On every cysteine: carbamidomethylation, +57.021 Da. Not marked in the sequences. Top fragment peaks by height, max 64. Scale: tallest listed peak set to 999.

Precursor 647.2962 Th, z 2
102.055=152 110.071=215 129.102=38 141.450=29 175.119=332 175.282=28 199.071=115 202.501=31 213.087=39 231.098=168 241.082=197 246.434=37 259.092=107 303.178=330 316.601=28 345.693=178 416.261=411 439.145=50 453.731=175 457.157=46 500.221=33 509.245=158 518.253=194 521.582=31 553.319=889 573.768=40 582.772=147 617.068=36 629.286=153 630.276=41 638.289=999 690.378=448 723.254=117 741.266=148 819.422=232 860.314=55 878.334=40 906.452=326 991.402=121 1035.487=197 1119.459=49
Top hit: EEESEHHLQR 99%
Modified residues: none
Elemental formula: C52H80N18O21
Precursor error: +2.6 ppm
Explained intensity: 90%
Neutral mass: 1292.578 Da
Peak identities:
mz,ion
638.289,prec-H2O²⁺
553.319,y4
690.378,y5
416.261,y3
175.119,y1
303.178,y2
906.452,y7
819.422,y6
110.071,Imm-H
241.082,b2-H2O
1035.487,y8
518.253,y8²⁺
345.693,y5²⁺
453.731,y7²⁺
231.098,a2
509.245,y8-H2O²⁺
102.055,a1
741.266,b6
582.772,y9²⁺
991.402,b8
723.254,b6-H2O
259.092,b2
860.314,b7-H2O
1119.459,b9
457.157,b4-H2O
573.768,y9-H2O²⁺
878.334,b7

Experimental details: The sample is from Homo sapiens. Conditions of this sample: strain: U2OS; treatment: hydroxyurea; time: 2 h; extract: His10-SUMO-2 conjugate purification (denaturing). Proteolysis was carried out with trypsin. Peptide fragmentation: HCD.